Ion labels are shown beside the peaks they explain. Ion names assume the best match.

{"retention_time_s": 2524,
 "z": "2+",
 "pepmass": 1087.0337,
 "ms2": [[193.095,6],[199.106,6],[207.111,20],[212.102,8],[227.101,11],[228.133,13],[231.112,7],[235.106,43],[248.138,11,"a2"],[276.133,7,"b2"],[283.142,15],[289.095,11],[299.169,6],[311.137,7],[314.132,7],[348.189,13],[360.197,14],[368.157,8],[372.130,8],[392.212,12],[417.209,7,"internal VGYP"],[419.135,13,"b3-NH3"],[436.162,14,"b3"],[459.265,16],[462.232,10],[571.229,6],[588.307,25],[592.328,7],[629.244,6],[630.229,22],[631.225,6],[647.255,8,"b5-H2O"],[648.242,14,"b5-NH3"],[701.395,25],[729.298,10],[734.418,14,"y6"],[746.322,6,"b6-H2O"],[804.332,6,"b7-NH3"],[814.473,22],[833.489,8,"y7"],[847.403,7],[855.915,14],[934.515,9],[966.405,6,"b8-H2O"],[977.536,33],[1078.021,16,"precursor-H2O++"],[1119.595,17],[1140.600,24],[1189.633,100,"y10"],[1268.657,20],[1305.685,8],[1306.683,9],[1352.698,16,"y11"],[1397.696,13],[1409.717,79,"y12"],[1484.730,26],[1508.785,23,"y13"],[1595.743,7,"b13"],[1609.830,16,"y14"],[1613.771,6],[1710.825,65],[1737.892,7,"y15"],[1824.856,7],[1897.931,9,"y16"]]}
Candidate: QFC(+57.02)QTVGYPC(+57.02)VVRPSYVL 99%
Modifications: carbamidomethylation on C3 and carbamidomethylation on C10; Theoretical neutral mass: 2172.0496 Da; Matched intensity: 38%; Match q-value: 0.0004; Source protein: Multifunctional protein CAD (CAD, P27708); Protein positions: 1076-1093; Measured neutral mass: 2172.053 Da; Specificity: one end was not made by the enzyme; Order not shown by the fragments: Q1-F2, P9-V11, P14-L18

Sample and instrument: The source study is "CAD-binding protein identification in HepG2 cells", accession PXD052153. The sample was prepared from Homo sapiens. Experimental condition: strain: HepG2; material: cell lysate; genotype: stable expression of FLAG-tagged CAD; treatment: pull-down with bait FLAG-CAD; extract: anti-FLAG M2 affinity purification, on-bead tryptic digest. The digest was prepared with trypsin. MS/MS on Q Exactive, fragmentation by HCD.